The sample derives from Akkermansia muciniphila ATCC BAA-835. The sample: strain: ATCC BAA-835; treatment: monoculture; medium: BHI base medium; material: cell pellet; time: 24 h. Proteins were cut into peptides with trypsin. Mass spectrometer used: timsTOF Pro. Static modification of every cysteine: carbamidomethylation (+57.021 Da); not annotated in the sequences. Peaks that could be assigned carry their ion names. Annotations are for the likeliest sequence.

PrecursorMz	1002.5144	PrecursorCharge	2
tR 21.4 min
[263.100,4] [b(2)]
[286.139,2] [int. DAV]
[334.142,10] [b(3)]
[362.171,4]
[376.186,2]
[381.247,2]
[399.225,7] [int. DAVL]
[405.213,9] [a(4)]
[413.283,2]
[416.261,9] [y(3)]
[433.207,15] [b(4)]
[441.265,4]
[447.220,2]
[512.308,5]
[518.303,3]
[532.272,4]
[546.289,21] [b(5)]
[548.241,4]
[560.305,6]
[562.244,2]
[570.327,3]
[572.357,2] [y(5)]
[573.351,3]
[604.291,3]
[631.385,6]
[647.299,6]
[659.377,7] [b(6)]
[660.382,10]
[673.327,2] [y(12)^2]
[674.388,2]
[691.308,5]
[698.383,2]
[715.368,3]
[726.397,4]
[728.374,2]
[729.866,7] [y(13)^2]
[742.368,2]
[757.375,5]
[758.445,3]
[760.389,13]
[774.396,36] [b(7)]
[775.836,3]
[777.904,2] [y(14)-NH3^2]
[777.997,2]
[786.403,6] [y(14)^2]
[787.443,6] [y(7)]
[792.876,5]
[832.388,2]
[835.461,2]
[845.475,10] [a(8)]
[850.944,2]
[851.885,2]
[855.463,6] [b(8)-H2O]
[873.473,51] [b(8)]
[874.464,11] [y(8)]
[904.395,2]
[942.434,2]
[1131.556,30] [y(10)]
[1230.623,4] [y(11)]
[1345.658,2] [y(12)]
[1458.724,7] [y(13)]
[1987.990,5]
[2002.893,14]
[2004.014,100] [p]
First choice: FDAVLLDVPCSNTGVIQR - almost certain, 99%
Intensity explained: 71% | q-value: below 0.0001 | Protein match: Sun protein (Amuc_0561, B2UP28) | Position in protein: 306-323 | Taxon: Akkermansia muciniphila | Neutral mass: 2003.014 Da | Order not shown by the fragments: F1-D2, P9-C10, N12-T13, G14-V15, I16-R18